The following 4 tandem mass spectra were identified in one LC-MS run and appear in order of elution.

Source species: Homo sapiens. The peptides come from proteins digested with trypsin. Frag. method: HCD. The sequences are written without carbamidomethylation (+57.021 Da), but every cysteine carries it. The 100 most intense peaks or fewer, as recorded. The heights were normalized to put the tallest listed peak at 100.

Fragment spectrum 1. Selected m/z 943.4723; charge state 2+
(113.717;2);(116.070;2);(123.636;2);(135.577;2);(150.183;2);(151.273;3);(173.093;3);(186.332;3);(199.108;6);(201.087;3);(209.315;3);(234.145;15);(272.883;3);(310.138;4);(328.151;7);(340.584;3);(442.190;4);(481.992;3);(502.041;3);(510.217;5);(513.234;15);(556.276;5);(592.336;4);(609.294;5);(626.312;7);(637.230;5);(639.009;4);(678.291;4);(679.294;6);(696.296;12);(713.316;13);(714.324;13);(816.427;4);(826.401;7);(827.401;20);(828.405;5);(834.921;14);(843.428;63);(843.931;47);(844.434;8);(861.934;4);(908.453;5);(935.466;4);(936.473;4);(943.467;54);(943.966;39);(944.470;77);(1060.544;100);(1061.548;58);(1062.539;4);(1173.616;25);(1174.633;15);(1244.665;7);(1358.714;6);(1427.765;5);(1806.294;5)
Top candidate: AEPTQ[Deamidated]NALPFSHSSAISK 90%
Protein: Homer protein homolog 1 (HOMER1, Q86YM7)
Position in protein: 164-181
Measured neutral mass: 1884.930 Da
What each peak is: a2 = 173.09, internal PT = 199.11, b2 = 201.09, y2 = 234.15, internal EPT-H2O = 310.14, internal EPT = 328.15, b5-H2O = 510.22, internal PTQ[Deamidated]NA = 513.23, y6 = 592.34, internal PTQ[Deamidated]NAL = 626.31, b7-NH3 = 696.30, b7 = 713.32, y8 = 816.43, b8 = 826.40, y16-NH3++ = 834.92, y16++ = 843.43, y16++ 13C = 843.93, y16++ 13C2 = 844.43, parent++ = 943.47, parent++ 13C = 943.97, parent++ 13C2 = 944.47, y10 = 1060.54, y10 13C = 1061.55, y11 = 1173.62, y12 = 1244.67, y13 = 1358.71

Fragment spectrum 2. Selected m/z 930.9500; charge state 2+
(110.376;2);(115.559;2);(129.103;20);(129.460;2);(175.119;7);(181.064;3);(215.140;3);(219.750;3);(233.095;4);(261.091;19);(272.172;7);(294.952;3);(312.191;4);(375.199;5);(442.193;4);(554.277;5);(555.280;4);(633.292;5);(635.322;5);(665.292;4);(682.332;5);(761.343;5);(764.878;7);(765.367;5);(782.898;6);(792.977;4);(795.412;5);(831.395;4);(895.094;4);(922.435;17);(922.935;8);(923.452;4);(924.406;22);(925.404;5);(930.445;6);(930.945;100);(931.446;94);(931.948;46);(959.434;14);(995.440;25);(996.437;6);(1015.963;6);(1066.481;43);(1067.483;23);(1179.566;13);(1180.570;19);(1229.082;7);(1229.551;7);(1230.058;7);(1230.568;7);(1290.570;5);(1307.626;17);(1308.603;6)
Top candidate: [Gln->pyro-Glu]-QWKQQLAAYQEEAER 99%
Protein: Homer protein homolog 1 (HOMER1, Q86YM7)
Position in protein: 210-224
Measured neutral mass: 1859.885 Da
What each peak is: y1 = 175.12, y3 = 375.20, b4 = 554.28, b4 13C = 555.28, b5 = 682.33, y6 = 761.34, b6 = 795.41, parent-NH3++ = 922.44, parent-NH3++ 13C = 922.94, y7 = 924.41, y7 13C = 925.40, parent++ = 930.95, parent++ 13C = 931.45, parent++ 13C2 = 931.95, y8 = 995.44, y8 13C = 996.44, y9 = 1066.48, y9 13C = 1067.48, y10 = 1179.57, y10 13C = 1180.57, y11 = 1307.63

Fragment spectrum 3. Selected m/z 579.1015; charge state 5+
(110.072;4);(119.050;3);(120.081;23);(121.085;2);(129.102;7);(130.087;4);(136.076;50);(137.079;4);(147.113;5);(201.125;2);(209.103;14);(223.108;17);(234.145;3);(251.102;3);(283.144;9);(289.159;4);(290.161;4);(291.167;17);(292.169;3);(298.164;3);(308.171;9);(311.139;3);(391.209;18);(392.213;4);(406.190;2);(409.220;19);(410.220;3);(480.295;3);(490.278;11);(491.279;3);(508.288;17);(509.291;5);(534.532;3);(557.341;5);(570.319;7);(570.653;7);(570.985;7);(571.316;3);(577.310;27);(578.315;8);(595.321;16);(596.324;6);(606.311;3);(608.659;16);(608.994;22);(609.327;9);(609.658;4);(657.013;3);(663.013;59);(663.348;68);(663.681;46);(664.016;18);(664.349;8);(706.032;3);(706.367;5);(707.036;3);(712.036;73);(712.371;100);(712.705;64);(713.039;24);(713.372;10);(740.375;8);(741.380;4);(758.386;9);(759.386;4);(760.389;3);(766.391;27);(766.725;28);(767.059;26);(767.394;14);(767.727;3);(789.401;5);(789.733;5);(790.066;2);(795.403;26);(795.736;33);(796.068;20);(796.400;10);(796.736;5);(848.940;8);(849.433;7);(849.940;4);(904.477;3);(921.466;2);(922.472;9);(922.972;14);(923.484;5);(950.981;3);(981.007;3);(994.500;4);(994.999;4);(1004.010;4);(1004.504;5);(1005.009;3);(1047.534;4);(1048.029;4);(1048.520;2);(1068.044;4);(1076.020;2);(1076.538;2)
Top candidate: HAVTVSYFYDSTRNVYRIISLDGSK 99%
Protein: Homer protein homolog 1 (HOMER1, Q86YM7)
Position in protein: 30-54
Measured neutral mass: 2890.471 Da
What each peak is: imm H = 110.07, imm F = 120.08, imm F 13C = 121.09, y1-H2O = 129.10, y1-NH3 = 130.09, imm Y = 136.08, imm Y 13C = 137.08, y1 = 147.11, internal VT = 201.13, b2 = 209.10, internal SY-CO = 223.11, y2 = 234.15, internal SY = 251.10, internal YF-CO = 283.14, b6-H2O++ = 289.16, b3-H2O = 290.16, y3 = 291.17, y3 13C = 292.17, b6++ = 298.16, b3 = 308.17, internal YF = 311.14, b4-H2O = 391.21, b4-H2O 13C = 392.21, y4 = 406.19, b4 = 409.22, b4 13C = 410.22, a5 = 480.30, b5-H2O = 490.28, b5-H2O 13C = 491.28, b5 = 508.29, b5 13C = 509.29, y15+++ = 570.32, y15+++ 13C = 570.65, y15+++ 13C2 = 570.99, y15+++ 13C3 = 571.32, b6-H2O = 577.31, b6-H2O 13C = 578.32, b6 = 595.32, b6 13C = 596.32, y6 = 606.31, y16+++ = 608.66, y16+++ 13C = 608.99, y16+++ 13C2 = 609.33, y16+++ 13C3 = 609.66, y17+++ = 663.01, y17+++ 13C = 663.35, y17+++ 13C2 = 663.68, y17+++ 13C3 = 664.02, y18+++ = 712.04, y18+++ 13C = 712.37, y18+++ 13C2 = 712.71, y18+++ 13C3 = 713.04, b7-H2O = 740.38, b7-H2O 13C = 741.38, b7 = 758.39, b7 13C = 759.39, b7 13C2 = 760.39, y19+++ = 766.39, y19+++ 13C = 766.73, y19+++ 13C2 = 767.06, y19+++ 13C3 = 767.39, y20+++ = 795.40, y20+++ 13C = 795.74, y20+++ 13C2 = 796.07, y20+++ 13C3 = 796.40

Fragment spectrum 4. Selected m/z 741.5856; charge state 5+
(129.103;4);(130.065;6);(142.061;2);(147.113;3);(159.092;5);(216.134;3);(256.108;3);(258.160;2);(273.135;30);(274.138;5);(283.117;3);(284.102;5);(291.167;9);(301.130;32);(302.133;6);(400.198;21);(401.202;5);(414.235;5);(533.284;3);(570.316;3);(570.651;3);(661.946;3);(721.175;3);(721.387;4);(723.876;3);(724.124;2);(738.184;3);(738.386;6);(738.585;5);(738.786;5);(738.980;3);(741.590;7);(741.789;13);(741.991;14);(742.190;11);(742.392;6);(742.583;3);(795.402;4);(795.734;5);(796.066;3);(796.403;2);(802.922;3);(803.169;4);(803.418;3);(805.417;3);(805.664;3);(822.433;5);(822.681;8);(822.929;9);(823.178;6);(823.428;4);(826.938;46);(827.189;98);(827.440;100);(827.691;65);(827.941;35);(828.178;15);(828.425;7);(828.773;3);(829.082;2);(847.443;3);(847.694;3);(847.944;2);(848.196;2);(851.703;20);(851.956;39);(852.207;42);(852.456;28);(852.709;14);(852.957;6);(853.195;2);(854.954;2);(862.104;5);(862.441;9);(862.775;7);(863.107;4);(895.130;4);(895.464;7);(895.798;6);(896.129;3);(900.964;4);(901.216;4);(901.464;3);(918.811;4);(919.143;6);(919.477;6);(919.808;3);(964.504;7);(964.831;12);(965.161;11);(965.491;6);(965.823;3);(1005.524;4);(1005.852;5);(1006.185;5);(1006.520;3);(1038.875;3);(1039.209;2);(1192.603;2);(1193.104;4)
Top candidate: NWVPTSKHAVTVSYFYDSTRNVYRIISLDGSK 90%
Protein: Homer protein homolog 1 (HOMER1, Q86YM7)
Position in protein: 23-54
Measured neutral mass: 3702.892 Da
What each peak is: y1-H2O = 129.10, y1 = 147.11, imm W = 159.09, y2-H2O = 216.13, a2 = 273.14, a2 13C = 274.14, b2-H2O = 283.12, b2-NH3 = 284.10, y3 = 291.17, b2 = 301.13, b2 13C = 302.13, b3 = 400.20, b3 13C = 401.20, internal PTSK = 414.24, internal RNVY = 533.28, y15+++ = 570.32, y15+++ 13C = 570.65, parent-NH3^5 = 738.18, parent-NH3^5 13C = 738.39, parent-NH3^5 13C2 = 738.59, parent-NH3^5 13C3 = 738.79, y20+++ = 795.40, y20+++ 13C = 795.73, y20+++ 13C2 = 796.07, y20+++ 13C3 = 796.40, y21+++ = 828.43, y22+++ = 862.10, y22+++ 13C = 862.44, y22+++ 13C2 = 862.78, y22+++ 13C3 = 863.11, y23+++ = 895.13, y23+++ 13C = 895.46, y23+++ 13C2 = 895.80, y23+++ 13C3 = 896.13, y24+++ = 918.81, y24+++ 13C = 919.14, y24+++ 13C2 = 919.48, y24+++ 13C3 = 919.81, y25+++ = 964.50, y25+++ 13C = 964.83, y25+++ 13C2 = 965.16, y25+++ 13C3 = 965.49, y20++ = 1192.60, y20++ 13C = 1193.10